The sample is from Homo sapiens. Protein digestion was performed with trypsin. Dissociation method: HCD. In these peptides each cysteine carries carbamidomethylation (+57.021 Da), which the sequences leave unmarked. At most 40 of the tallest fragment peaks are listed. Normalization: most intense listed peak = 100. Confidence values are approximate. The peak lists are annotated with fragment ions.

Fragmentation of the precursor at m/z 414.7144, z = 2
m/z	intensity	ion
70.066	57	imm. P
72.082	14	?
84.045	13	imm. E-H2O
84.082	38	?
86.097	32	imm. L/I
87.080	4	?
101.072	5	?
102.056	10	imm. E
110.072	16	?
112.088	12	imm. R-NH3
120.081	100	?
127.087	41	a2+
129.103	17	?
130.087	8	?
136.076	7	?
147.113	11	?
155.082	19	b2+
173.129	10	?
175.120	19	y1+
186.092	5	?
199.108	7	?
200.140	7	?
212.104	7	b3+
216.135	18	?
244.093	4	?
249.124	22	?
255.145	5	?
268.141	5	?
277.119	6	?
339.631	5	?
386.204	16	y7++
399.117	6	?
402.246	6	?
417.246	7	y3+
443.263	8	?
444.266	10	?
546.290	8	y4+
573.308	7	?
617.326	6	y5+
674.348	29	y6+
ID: GPGAELER
Probability correct: 99%
Explained intensity: 44% | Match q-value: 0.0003 | Observed mass: 827.414 Da | Residues whose order the peaks leave open: L6-E7